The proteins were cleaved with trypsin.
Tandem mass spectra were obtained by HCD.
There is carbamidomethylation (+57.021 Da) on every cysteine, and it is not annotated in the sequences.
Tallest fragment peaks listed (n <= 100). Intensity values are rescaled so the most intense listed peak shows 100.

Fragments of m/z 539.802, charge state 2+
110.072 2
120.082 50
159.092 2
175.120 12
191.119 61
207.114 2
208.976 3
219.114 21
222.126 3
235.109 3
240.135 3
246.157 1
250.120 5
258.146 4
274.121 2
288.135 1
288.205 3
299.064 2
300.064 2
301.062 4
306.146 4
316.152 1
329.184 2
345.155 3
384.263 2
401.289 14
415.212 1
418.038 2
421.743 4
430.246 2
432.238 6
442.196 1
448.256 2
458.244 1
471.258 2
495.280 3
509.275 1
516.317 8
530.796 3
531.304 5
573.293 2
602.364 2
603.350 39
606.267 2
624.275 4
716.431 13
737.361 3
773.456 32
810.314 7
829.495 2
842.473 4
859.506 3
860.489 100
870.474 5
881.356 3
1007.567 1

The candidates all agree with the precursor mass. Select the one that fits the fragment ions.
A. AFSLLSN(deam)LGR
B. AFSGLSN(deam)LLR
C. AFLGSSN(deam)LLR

Option B: AFSGLSN(deam)LLR.

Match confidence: 99%
Explained peaks: imm(F) at 120.082, y1+ at 175.120, a2+ at 191.119, int(FS-CO) at 207.114, b2+ at 219.114, int(FS) at 235.109, int(SGL-H2O) at 240.135, int(SGL) at 258.146, b3-H2O+ at 288.135, y2+ at 288.205, b3+ at 306.146, int(LSN(deam)) at 316.152, b4-H2O+ at 345.155, y3-NH3+ at 384.263, y3+ at 401.289, y8-H2O++ at 421.743, b5-H2O+ at 458.244, y9-H2O++ at 495.280, y4+ at 516.317, p-H2O++ at 530.796, y5+ at 603.350, y6+ at 716.431, y7+ at 773.456, y8-H2O+ at 842.473, y8+ at 860.489, y9+ at 1007.567